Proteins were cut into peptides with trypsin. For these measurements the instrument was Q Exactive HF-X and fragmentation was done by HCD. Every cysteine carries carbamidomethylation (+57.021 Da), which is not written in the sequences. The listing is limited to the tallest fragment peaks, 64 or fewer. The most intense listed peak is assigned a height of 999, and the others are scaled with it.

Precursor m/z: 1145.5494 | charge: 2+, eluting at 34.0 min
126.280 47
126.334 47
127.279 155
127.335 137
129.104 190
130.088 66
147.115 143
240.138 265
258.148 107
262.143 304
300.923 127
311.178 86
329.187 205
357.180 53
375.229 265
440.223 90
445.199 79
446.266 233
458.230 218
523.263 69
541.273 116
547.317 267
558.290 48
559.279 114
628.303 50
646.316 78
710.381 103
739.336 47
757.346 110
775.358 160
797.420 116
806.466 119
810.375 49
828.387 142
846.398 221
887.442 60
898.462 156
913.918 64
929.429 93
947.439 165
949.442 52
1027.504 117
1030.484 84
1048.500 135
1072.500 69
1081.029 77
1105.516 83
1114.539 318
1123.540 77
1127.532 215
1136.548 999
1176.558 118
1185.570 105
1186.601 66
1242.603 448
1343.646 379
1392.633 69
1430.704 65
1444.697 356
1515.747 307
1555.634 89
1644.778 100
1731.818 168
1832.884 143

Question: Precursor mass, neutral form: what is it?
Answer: 2289.084 Da, i.e. (m/z − 1.00728) × 2.

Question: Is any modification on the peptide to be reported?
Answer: No, none.

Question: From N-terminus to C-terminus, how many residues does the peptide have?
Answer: It contains 22 residues.

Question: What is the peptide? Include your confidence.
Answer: EKAETSEATTGASETSYTALDK
Confidence: high

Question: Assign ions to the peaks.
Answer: y1 (147.115), y2 (262.143), y3 (375.229), y4 (446.266), y5 (547.317), y6 (710.381), y7 (797.420), y8 (898.462), y9 (1027.504), y10 (1114.539), y11 (1185.570), y12 (1242.603), y13 (1343.646), y14 (1444.697), y15 (1515.747), y16 (1644.778), y17 (1731.818), y18 (1832.884), y21 2+ (1081.029), b2 (258.148), b3 (329.187), b4 (458.230), b5 (559.279), b6 (646.316), b7 (775.358), b8 (846.398), b9 (947.439), b10 (1048.500), b11 (1105.516), b12 (1176.558), b14 (1392.633), b21 2+ (1072.500), y1-H2O (129.104), y1-NH3 (130.088), b2-H2O (240.138), b3-H2O (311.178), b4-H2O (440.223), b5-H2O (541.273), b6-H2O (628.303), b7-H2O (757.346), b8-H2O (828.387), b9-H2O (929.429), b10-H2O (1030.484), b18-H2O 2+ (913.918), b19-H2O 2+ (949.442), parent-H2O 2+ (1136.548)

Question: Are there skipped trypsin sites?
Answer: 1, C-terminal to K2.